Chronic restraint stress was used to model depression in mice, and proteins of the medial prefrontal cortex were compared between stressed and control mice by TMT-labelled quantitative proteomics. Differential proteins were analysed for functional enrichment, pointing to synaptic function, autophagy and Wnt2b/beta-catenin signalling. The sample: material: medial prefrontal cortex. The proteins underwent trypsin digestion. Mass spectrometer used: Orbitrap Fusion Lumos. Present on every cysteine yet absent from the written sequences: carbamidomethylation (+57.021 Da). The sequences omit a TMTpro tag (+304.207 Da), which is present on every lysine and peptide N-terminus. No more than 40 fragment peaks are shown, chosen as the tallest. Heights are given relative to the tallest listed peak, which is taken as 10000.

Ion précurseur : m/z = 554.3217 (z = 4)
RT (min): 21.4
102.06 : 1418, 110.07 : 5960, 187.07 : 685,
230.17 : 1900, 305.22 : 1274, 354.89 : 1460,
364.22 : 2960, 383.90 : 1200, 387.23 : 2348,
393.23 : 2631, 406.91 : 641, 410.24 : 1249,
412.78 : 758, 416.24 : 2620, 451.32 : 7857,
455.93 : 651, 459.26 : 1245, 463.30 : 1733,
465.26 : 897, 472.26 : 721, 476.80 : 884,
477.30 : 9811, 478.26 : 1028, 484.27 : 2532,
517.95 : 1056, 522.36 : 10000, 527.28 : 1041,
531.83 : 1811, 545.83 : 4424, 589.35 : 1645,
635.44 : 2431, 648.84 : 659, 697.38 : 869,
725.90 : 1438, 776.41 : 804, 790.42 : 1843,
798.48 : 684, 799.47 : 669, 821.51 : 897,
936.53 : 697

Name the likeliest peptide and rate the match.
KSEHSSEGELAK (firm, 99%)

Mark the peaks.
102.06 -> Imm-E, 110.07 -> Imm-H, 187.07 -> int EG, 305.22 -> intact tag, 364.22 -> b4^3, 393.23 -> b5^3, 412.78 -> b2^2, 451.32 -> y1, 465.26 -> b7^3, 477.30 -> b3^2, 484.27 -> b8^3, 522.36 -> y2, 527.28 -> b9^3, 545.83 -> b4^2, 589.35 -> b5^2, 635.44 -> y3, 697.38 -> b7^2, 725.90 -> b8^2, 790.42 -> b9^2, 821.51 -> y5

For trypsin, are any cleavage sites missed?
1 found, after K1.

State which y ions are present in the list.
y1, y2, y3 and y5.